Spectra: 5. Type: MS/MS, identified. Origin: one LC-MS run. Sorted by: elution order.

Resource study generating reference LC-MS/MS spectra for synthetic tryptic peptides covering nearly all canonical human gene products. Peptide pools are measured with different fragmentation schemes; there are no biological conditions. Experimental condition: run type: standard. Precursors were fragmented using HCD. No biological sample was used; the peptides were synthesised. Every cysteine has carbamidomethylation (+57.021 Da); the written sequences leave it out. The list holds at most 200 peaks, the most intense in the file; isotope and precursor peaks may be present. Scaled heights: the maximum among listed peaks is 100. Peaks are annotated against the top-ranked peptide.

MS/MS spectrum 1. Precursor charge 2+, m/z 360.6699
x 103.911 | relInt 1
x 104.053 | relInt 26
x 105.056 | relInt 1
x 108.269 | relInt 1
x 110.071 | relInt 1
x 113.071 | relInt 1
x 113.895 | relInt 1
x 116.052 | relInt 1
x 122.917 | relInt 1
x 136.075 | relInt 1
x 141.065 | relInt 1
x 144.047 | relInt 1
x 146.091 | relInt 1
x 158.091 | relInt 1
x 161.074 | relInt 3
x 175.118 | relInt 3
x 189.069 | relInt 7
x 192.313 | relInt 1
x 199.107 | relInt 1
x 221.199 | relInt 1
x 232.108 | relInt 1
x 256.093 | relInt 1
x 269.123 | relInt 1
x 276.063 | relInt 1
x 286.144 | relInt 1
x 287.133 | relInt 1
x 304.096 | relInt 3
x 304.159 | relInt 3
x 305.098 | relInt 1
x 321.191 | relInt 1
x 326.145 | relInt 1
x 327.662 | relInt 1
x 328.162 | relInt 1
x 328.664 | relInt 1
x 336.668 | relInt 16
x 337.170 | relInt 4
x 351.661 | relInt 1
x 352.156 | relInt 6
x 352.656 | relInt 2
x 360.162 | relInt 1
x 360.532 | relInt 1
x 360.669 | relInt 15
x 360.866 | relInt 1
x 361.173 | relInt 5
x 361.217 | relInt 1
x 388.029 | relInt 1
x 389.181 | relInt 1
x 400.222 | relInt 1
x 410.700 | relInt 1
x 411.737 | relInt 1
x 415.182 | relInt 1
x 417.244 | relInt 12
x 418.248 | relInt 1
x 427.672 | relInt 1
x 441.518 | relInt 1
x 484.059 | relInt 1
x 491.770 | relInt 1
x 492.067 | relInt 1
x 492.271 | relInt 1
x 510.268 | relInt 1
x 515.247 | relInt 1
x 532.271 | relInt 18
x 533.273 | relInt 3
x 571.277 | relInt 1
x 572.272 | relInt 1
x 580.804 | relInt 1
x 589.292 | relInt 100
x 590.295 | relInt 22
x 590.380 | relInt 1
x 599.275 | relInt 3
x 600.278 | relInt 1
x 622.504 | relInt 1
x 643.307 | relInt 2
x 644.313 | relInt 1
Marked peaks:
175.118 y1 +R
304.159 y2 +E
417.244 y3 +L
532.271 y4 +D
589.292 y5 +G
189.069 b2 +MG
304.096 b3 +D
158.091 y1-NH3
287.133 y2-NH3
515.247 y4-NH3
571.277 y5-H2O
286.144 y5-H2O++
161.074 a2
351.661 p-H2O++
352.156 p-NH3++
360.669 p++
415.182 internal GDLE
104.053 imm M
105.056 imm M isotope
305.098 b3 isotope
352.656 p-NH3++ isotope
361.173 p++ isotope
418.248 y3 isotope
533.273 y4 isotope
590.295 y5 isotope
Top candidate: MGDLER (confident)
Mods: none; Formula: C28H49N9O11S

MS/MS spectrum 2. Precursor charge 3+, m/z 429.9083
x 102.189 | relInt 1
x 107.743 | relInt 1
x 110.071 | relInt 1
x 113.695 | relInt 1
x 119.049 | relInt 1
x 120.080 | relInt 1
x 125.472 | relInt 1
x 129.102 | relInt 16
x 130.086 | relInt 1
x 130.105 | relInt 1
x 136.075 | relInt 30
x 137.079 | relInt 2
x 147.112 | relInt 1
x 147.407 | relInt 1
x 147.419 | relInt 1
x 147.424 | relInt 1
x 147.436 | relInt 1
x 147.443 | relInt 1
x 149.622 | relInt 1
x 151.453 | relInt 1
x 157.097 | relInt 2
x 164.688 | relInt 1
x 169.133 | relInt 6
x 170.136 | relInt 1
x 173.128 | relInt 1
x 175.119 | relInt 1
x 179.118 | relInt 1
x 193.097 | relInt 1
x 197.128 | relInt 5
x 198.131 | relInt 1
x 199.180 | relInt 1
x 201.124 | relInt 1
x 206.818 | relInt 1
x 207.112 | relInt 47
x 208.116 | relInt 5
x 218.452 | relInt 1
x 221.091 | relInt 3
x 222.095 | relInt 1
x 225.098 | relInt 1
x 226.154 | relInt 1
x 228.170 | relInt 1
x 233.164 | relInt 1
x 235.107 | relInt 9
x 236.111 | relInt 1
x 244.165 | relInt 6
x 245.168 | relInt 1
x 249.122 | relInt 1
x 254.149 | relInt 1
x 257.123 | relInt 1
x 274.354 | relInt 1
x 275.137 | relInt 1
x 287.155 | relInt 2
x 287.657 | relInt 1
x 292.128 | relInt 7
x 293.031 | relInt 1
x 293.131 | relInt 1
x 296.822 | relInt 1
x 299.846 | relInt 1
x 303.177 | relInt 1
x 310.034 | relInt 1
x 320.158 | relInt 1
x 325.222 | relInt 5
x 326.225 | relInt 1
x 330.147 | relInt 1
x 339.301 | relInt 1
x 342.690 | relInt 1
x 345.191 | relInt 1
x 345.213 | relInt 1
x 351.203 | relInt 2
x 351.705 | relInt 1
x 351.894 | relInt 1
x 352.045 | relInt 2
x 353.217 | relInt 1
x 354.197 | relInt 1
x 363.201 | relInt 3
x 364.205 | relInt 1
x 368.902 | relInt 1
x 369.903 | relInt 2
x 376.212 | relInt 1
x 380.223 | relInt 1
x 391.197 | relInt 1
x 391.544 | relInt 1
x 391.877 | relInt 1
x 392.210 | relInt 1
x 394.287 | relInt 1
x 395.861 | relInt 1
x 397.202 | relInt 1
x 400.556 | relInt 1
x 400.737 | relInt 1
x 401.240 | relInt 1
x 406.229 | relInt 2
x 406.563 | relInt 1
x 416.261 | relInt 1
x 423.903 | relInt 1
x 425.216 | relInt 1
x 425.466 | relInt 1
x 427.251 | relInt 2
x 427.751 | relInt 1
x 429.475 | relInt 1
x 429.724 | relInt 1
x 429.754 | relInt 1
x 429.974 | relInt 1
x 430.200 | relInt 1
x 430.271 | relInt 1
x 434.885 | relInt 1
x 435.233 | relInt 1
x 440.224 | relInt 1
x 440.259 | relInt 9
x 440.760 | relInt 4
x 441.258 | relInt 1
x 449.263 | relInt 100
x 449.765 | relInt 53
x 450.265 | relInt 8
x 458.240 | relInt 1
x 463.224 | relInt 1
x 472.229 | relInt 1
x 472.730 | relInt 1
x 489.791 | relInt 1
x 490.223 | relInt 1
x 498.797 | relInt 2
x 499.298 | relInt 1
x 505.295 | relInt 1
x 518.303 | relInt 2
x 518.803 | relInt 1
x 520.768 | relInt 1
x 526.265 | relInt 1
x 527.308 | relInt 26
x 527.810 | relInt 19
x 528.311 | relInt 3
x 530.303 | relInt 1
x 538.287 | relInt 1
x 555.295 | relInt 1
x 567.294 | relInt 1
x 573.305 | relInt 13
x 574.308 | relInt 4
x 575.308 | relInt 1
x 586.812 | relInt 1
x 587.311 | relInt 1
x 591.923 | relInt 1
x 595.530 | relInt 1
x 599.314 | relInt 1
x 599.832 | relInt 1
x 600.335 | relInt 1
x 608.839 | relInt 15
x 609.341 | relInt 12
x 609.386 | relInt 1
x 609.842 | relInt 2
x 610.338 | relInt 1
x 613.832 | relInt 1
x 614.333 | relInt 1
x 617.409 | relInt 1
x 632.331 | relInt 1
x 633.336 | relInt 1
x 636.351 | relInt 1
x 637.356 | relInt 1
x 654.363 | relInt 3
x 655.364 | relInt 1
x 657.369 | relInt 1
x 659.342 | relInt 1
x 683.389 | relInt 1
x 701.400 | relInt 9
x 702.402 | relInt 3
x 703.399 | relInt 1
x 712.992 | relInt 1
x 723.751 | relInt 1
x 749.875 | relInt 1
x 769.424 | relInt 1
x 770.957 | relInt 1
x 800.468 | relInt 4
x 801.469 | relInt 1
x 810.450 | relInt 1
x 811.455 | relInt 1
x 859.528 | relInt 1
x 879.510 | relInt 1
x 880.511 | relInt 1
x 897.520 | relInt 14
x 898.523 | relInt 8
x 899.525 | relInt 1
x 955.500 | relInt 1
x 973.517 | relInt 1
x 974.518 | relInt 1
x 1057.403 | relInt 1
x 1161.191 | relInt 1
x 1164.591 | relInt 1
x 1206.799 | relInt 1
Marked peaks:
147.112 y1 +K
244.165 y2 +P
345.213 y3 +T
573.305 y5 +PM
287.155 y5++
701.400 y6 +K
351.203 y6++
800.468 y7 +V
400.737 y7++
897.520 y8 +P
449.263 y8++
498.797 y9++ +V
527.308 y10++ +G
608.839 y11++ +Y
406.229 y11+++
235.107 b2 +AY
292.128 b3 +G
391.197 b4 +V
129.102 y1-H2O
130.086 y1-NH3
226.154 y2-H2O
458.240 y4-H2O
555.295 y5-H2O
683.389 y6-H2O
342.690 y6-NH3++
879.510 y8-H2O
440.259 y8-H2O++
489.791 y9-H2O++
518.303 y10-H2O++
599.832 y11-H2O++
207.112 a2
363.201 a4
423.903 p-H2O+++
157.097 internal GV
169.133 internal VP-CO
193.097 internal YG-CO
197.128 internal VP
221.091 internal YG
228.170 internal VK
254.149 internal GVP
320.158 internal YGV
325.222 internal PVK
330.147 internal PMT
353.217 internal GVPV
654.363 internal PVKPMT
136.075 imm Y
130.105 y1-H2O isotope
137.079 imm Y isotope
170.136 internal VP-CO isotope
198.131 internal VP isotope
208.116 a2 isotope
222.095 internal YG isotope
236.111 b2 isotope
245.168 y2 isotope
287.657 y5++ isotope
293.131 b3 isotope
326.225 internal PVK isotope
351.705 y6++ isotope
364.205 a4 isotope
406.563 y11+++ isotope
440.760 y8-H2O++ isotope
441.258 y8-H2O++ 2nd isotope
449.765 y8++ isotope
450.265 y8++ 2nd isotope
499.298 y9++ isotope
518.803 y10-H2O++ isotope
527.810 y10++ isotope
528.311 y10++ 2nd isotope
574.308 y5 isotope
575.308 y5 2nd isotope
609.341 y11++ isotope
609.842 y11++ 2nd isotope
655.364 internal PVKPMT isotope
702.402 y6 isotope
703.399 y6 2nd isotope
801.469 y7 isotope
880.511 y8-H2O isotope
898.523 y8 isotope
899.525 y8 2nd isotope
Top candidate: AYGVPVKPMTPK (confident)
Mods: none; Formula: C60H98N14O15S

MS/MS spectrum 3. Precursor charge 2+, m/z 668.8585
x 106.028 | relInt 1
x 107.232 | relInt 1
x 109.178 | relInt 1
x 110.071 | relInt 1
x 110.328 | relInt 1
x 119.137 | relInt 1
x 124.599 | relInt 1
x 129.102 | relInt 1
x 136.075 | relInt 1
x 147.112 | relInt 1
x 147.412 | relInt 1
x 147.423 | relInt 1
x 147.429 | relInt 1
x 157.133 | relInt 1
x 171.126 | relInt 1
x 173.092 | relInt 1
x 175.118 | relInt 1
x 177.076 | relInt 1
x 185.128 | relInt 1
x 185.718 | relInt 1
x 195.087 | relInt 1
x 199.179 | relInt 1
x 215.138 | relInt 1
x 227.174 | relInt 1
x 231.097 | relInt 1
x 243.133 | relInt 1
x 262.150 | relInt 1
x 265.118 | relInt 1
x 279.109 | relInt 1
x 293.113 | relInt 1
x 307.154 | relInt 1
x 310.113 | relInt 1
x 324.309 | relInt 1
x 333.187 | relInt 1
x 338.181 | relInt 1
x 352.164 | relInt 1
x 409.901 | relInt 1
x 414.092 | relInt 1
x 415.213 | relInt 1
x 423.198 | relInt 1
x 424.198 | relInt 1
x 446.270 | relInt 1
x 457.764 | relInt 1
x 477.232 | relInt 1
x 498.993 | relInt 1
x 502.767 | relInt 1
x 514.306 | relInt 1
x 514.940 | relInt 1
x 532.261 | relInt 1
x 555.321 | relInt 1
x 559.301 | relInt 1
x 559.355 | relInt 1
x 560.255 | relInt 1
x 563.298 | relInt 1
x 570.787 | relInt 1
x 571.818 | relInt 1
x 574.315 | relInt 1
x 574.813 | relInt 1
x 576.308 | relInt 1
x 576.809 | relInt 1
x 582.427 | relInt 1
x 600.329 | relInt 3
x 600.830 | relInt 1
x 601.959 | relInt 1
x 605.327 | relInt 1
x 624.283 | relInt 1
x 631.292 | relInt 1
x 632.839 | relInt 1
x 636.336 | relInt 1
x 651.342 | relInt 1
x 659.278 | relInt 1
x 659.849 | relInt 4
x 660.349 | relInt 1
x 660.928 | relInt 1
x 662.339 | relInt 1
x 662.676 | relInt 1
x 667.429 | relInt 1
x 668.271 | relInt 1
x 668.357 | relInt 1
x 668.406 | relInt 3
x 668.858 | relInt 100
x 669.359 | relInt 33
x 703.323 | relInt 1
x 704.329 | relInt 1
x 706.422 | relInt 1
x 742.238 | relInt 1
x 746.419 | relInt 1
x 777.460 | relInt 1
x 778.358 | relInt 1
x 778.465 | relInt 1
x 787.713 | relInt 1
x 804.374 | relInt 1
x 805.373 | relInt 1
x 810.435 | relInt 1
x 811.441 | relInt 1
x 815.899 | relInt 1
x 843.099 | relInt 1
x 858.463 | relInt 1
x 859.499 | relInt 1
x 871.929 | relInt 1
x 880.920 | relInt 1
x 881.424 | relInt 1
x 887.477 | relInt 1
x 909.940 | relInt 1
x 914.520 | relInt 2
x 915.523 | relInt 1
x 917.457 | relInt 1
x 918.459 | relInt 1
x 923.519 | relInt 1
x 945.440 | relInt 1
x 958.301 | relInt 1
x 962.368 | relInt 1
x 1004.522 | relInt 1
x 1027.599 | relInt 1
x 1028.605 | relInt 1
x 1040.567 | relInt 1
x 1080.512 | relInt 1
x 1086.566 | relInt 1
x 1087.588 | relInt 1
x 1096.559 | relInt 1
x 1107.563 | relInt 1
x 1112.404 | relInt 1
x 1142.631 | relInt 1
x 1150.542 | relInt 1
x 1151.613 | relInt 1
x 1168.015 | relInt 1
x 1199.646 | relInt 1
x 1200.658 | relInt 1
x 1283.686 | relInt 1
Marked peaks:
175.118 y1 +R
262.150 y2 +S
333.187 y3 +A
446.270 y4 +L
559.355 y5 +L
706.422 y6 +F
777.460 y7 +A
914.520 y8 +H
457.764 y8++
1027.599 y9 +L
514.306 y9++
1142.631 y10 +D
571.818 y10++
1199.646 y11 +G
600.329 y11++
195.087 b2 +HG
310.113 b3 +D
423.198 b4 +L
560.255 b5 +H
631.292 b6 +A
778.358 b7 +F
1004.522 b9 +LL
502.767 b9++
563.298 y10-NH3++
177.076 b2-H2O
532.261 a5
659.849 p-H2O++
668.858 p++
157.133 internal LA-CO
185.128 internal LA
199.179 internal LL-CO
227.174 internal LL
110.071 imm H
424.198 b4 isotope
600.830 y11++ isotope
660.349 p-H2O++ isotope
669.359 p++ isotope
778.465 y7 isotope
915.523 y8 isotope
1028.605 y9 isotope
1200.658 y11 isotope
Top candidate: HGDLHAFLLASR (confident)
Mods: none; Formula: C60H93N19O16

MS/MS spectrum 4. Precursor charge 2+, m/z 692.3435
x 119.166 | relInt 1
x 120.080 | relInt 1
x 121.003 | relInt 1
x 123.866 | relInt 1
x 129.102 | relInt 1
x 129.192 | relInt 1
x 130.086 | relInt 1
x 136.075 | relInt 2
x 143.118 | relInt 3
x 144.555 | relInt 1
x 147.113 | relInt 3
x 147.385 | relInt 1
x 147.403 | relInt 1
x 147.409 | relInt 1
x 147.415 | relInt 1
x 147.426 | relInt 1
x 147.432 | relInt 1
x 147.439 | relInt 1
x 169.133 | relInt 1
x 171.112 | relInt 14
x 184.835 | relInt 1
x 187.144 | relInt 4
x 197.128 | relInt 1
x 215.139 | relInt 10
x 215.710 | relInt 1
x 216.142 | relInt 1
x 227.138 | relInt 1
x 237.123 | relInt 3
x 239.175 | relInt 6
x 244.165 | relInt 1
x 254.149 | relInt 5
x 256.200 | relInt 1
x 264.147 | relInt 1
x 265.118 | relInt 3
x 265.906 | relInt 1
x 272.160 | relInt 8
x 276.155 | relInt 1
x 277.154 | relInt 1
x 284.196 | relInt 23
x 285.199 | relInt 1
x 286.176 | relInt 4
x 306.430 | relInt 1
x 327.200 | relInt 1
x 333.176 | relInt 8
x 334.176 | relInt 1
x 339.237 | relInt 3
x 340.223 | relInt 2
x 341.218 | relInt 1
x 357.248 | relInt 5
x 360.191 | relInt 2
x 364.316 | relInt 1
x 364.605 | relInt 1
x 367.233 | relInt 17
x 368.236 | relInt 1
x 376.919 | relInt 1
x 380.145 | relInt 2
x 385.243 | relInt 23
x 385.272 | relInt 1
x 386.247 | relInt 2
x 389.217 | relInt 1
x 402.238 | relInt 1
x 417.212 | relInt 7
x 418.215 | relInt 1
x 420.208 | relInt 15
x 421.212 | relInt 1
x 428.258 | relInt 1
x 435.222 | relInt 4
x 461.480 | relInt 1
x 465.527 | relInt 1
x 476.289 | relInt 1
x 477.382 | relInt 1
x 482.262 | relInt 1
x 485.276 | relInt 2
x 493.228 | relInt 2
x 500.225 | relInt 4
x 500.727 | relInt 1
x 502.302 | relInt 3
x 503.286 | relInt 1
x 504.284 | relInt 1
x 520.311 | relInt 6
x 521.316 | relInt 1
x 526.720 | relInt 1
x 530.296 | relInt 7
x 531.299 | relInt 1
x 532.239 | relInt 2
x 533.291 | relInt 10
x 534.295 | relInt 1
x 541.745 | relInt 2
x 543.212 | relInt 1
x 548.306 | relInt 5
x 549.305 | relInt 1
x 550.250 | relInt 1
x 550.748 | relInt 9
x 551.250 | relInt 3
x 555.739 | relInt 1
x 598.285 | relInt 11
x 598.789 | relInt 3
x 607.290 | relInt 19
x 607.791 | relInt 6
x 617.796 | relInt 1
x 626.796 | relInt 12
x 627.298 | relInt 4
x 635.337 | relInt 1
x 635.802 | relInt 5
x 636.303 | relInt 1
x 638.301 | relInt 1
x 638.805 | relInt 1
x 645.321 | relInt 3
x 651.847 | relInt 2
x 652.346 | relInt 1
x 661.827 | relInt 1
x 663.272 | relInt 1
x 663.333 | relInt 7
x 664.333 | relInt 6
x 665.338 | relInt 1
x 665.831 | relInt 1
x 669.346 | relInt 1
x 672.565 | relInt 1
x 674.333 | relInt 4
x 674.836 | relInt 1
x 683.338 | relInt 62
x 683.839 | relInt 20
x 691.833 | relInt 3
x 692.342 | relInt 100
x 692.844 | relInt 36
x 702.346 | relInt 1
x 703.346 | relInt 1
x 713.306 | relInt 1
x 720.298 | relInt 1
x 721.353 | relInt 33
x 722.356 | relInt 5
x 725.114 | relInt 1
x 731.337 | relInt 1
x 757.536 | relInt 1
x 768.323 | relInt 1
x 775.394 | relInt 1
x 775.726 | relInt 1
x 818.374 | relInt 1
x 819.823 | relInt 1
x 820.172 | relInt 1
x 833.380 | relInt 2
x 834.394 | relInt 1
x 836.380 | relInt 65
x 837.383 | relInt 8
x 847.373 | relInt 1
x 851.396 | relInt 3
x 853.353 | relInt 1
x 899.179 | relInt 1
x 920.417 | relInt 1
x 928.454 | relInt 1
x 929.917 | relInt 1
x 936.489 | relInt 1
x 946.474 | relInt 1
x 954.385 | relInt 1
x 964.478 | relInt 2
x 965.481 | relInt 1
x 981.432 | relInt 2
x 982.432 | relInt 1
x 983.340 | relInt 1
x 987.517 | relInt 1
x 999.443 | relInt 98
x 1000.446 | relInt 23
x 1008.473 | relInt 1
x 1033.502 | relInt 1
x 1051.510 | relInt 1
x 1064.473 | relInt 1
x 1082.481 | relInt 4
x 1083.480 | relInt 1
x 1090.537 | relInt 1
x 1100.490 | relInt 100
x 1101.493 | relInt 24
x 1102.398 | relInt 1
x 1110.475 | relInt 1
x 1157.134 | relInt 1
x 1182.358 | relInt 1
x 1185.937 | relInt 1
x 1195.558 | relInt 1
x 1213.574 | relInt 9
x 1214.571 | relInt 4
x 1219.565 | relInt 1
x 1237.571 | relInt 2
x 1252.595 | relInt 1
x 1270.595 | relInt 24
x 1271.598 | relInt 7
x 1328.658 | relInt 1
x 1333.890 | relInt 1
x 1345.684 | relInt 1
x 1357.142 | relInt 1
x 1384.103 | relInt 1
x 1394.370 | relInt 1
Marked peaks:
147.113 y1 +K
276.155 y2 +E
333.176 y3 +G
420.208 y4 +S
533.291 y5 +L
721.353 y7 +GM
836.380 y8 +D
999.443 y9 +Y
500.225 y9++
1100.490 y10 +T
550.748 y10++
1213.574 y11 +L
607.290 y11++
1270.595 y12 +G
635.802 y12++
171.112 b2 +LG
284.196 b3 +L
385.243 b4 +T
548.306 b5 +Y
663.333 b6 +D
851.396 b8 +GM
964.478 b9 +L
1051.510 b10 +S
1237.571 b12 +GE
129.102 y1-H2O
130.086 y1-NH3
703.346 y7-H2O
818.374 y8-H2O
981.432 y9-H2O
1082.481 y10-H2O
541.745 y10-H2O++
1195.558 y11-H2O
598.285 y11-H2O++
1252.595 y12-H2O
626.796 y12-H2O++
367.233 b4-H2O
530.296 b5-H2O
645.321 b6-H2O
702.346 b7-H2O
833.380 b8-H2O
946.474 b9-H2O
1033.502 b10-H2O
1219.565 b12-H2O
143.118 a2
256.200 a3
357.248 a4
520.311 a5
635.337 a6
936.489 a9
683.338 p-H2O++
692.342 p++
187.144 internal LT-CO
197.128 internal LT-H2O
215.139 internal LT
237.123 internal TY-CO
254.149 internal GLT-H2O
265.118 internal TY
272.160 internal GLT
380.145 internal TYD
435.222 internal GLTY
493.228 internal LTYD
136.075 imm Y
216.142 internal LT isotope
285.199 b3 isotope
334.176 y3 isotope
368.236 b4-H2O isotope
386.247 b4 isotope
421.212 y4 isotope
500.727 y9++ isotope
521.316 a5 isotope
531.299 b5-H2O isotope
534.295 y5 isotope
549.305 b5 isotope
551.250 y10++ isotope
598.789 y11-H2O++ isotope
607.791 y11++ isotope
627.298 y12-H2O++ isotope
636.303 y12++ isotope
664.333 b6 isotope
665.338 b6 2nd isotope
683.839 p-H2O++ isotope
692.844 p++ isotope
722.356 y7 isotope
837.383 y8 isotope
965.481 b9 isotope
982.432 y9-H2O isotope
1000.446 y9 isotope
1083.480 y10-H2O isotope
1101.493 y10 isotope
1214.571 y11 isotope
1271.598 y12 isotope
Top candidate: LGLTYDGMLSGEK (confident)
Mods: none; Formula: C60H98N14O21S

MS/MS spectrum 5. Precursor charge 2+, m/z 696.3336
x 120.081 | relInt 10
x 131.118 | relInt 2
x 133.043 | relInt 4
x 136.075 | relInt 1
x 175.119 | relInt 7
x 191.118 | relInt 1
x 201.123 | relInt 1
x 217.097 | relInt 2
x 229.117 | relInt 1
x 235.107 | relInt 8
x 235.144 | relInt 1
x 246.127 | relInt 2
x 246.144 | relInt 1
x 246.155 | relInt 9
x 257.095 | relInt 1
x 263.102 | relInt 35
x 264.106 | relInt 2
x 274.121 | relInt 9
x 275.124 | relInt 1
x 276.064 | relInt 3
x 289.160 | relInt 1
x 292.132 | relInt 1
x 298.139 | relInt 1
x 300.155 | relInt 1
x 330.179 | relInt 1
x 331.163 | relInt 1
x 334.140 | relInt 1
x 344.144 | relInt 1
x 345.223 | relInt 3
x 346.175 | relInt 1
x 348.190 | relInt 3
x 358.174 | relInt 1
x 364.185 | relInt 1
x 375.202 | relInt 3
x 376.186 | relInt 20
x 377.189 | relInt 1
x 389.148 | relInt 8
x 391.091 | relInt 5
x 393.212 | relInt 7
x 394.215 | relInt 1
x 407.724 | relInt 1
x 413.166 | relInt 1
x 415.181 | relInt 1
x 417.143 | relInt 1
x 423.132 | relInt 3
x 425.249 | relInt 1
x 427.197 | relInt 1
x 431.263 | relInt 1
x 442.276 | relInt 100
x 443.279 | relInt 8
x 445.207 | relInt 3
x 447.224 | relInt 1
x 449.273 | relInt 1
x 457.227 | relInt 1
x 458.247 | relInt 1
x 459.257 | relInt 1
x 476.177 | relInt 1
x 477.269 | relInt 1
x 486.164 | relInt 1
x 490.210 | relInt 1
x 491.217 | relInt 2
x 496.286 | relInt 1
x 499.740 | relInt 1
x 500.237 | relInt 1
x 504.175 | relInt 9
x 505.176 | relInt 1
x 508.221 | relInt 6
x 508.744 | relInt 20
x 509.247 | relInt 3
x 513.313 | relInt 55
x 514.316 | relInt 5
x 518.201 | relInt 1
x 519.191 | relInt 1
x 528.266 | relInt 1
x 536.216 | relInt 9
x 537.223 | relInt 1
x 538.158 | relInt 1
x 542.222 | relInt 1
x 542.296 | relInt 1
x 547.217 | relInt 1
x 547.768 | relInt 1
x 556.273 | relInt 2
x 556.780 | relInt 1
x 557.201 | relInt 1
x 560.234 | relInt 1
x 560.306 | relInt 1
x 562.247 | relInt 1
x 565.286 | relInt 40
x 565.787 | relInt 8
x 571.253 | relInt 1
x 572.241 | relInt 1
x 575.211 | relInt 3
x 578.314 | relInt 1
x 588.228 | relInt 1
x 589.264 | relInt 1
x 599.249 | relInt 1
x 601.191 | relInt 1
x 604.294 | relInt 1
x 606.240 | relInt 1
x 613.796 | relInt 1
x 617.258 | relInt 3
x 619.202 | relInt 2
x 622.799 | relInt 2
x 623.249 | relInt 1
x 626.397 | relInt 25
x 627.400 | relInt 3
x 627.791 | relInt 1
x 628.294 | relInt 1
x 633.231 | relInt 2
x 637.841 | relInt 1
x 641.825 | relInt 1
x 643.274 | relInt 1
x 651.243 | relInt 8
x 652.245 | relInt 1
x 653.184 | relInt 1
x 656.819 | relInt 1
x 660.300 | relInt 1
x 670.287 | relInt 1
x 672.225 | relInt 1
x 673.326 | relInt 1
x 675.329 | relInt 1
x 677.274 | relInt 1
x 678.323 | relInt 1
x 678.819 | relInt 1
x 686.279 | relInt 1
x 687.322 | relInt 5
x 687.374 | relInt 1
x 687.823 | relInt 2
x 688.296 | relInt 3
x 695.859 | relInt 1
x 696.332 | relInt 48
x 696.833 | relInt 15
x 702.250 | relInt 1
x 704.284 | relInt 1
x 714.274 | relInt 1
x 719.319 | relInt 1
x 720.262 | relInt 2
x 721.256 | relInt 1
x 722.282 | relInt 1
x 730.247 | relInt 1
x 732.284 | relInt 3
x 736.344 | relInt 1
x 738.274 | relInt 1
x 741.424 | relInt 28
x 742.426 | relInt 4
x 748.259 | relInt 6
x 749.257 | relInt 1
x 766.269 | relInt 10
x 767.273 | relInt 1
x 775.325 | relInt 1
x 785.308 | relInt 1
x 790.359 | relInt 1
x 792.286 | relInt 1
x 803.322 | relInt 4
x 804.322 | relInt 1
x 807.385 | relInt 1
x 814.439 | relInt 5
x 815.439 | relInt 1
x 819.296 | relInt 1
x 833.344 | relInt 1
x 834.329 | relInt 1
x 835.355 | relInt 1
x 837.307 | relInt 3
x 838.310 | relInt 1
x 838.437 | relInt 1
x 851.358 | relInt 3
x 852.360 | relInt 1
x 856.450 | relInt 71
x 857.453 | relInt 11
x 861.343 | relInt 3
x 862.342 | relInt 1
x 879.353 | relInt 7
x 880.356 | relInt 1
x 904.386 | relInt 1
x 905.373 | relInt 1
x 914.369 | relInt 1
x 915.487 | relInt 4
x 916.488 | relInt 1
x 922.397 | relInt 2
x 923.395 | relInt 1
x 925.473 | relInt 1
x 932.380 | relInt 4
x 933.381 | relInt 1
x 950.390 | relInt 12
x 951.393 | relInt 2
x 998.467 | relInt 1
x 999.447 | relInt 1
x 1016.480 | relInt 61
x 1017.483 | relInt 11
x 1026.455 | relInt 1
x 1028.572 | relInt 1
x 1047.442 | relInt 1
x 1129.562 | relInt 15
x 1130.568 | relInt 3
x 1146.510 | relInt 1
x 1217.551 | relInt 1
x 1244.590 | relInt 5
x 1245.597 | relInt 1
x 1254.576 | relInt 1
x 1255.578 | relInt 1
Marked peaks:
175.119 y1 +R
246.155 y2 +A
345.223 y3 +V
442.276 y4 +P
513.313 y5 +A
626.397 y6 +L
741.424 y7 +D
856.450 y8 +D
1016.480 y9 +C
508.744 y9++
1129.562 y10 +L
565.286 y10++
1244.590 y11 +D
622.799 y11++
263.102 b2 +FD
376.186 b3 +L
536.216 b4 +C
651.243 b5 +D
766.269 b6 +D
879.353 b7 +L
950.390 b8 +A
1047.442 b9 +P
1146.510 b10 +V
1217.551 b11 +A
425.249 y4-NH3
496.286 y5-NH3
838.437 y8-H2O
998.467 y9-H2O
999.447 y9-NH3
499.740 y9-H2O++
613.796 y11-H2O++
358.174 b3-H2O
518.201 b4-H2O
633.231 b5-H2O
748.259 b6-H2O
861.343 b7-H2O
932.380 b8-H2O
235.107 a2
348.190 a3
508.221 a4
623.249 a5
738.274 a6
851.358 a7
922.397 a8
687.322 p-H2O++
696.332 p++
201.123 internal DL-CO
229.117 internal DL
246.127 internal LC-CO
274.121 internal LC
276.064 internal CD
300.155 internal DLA
344.144 internal DDL
389.148 internal DLC
391.091 internal CDD
415.181 internal DDLA
504.175 internal DLCD
120.081 imm F
133.043 imm C(cam)
264.106 b2 isotope
275.124 internal LC isotope
377.189 b3 isotope
443.279 y4 isotope
500.237 y9-H2O++ isotope
505.176 internal DLCD isotope
509.247 y9++ isotope
514.316 y5 isotope
537.223 b4 isotope
565.787 y10++ isotope
627.400 y6 isotope
652.245 b5 isotope
687.823 p-H2O++ isotope
696.833 p++ isotope
742.426 y7 isotope
749.257 b6-H2O isotope
767.273 b6 isotope
852.360 a7 isotope
857.453 y8 isotope
862.342 b7-H2O isotope
880.356 b7 isotope
923.395 a8 isotope
933.381 b8-H2O isotope
951.393 b8 isotope
1017.483 y9 isotope
1130.568 y10 isotope
1245.597 y11 isotope
Top candidate: FDLCDDLAPVAR (confident)
Mods: only the fixed ones; Formula: C60H94N16O20S